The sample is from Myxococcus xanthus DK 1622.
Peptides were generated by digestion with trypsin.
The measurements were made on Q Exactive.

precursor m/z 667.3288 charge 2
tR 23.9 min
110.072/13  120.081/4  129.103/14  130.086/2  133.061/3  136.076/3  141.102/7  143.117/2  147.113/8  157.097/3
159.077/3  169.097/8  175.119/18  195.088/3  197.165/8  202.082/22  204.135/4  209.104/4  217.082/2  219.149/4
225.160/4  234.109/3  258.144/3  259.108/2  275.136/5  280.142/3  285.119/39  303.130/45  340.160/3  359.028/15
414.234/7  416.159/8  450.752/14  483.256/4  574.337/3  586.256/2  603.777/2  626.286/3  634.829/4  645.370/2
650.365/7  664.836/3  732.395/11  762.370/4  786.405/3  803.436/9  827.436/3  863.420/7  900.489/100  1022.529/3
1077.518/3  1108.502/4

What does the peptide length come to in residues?
Number of residues: 13.

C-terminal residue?
That is arginine (R).

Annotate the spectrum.
- y1 +R, 175.119
- y5, 574.337
- y6 +A, 645.370
- y7 +S, 732.395
- y8 +A, 803.436
- y9 +P, 900.489
- y9²⁺, 450.752
- b2 +SN, 202.082
- b3 +T, 303.130
- y8-NH3, 786.405
- b3-H2O, 285.119
- b4-H2O, 416.159
- a3, 275.136
- internal PA-CO, 141.102
- internal AS, 159.077
- internal PA, 169.097

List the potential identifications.
SNTMPASAATQVR
P(correct): 99%

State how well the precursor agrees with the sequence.
m/z (calc) = 667.3301; error = -1.9 ppm.